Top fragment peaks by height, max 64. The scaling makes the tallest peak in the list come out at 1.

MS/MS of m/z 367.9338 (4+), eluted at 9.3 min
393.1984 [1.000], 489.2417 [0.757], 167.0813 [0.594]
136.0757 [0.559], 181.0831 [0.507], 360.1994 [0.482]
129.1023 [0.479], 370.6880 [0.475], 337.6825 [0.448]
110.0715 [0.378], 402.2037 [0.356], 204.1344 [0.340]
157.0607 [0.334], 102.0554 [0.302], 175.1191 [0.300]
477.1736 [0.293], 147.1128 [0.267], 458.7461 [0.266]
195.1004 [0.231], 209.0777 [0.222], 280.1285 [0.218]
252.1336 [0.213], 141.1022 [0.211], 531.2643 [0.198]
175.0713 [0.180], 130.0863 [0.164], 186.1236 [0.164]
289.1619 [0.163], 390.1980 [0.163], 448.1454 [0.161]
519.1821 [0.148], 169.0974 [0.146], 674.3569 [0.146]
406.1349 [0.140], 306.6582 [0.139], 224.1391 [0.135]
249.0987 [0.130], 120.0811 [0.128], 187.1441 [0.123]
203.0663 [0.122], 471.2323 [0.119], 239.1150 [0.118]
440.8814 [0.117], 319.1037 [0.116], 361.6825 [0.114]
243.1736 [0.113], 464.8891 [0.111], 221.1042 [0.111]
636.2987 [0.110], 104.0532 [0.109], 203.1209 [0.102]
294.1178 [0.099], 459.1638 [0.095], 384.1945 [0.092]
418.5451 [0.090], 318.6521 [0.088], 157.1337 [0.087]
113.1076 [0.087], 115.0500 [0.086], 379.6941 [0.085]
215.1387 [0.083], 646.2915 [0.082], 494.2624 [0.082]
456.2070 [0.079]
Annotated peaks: 175.1191 y1+ +R | 289.1619 y2+ +N | 360.1994 y3+ +A | 489.2417 y4+ +E | 674.3569 y5+ +K(+57.02) | 337.6825 y5++ | 402.2037 y6++ +E | 458.7461 y7++ +L | 494.2624 y8++ +A | 418.5451 y10+++ +HE | 471.2323 y4-H2O+ | 393.1984 y6-H2O++ | 102.0554 imm(E) | 110.0715 imm(H)
Top candidate: NTHEALEK(+57.02)EANR (prob. 90%)
Elemental formula: C59H97N21O23
Calculated mass: 1467.7066 Da
Error: -0.4 ppm
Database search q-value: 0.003
Order not shown by the fragments: N1-T2, H3-E4

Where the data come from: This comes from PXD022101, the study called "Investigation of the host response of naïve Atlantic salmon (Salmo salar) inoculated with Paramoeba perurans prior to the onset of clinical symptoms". Biological source: Salmo salar. Experimental condition: material: blood serum. Digestion: trypsin. Instrument used: Q Exactive. Fragmentation used: HCD.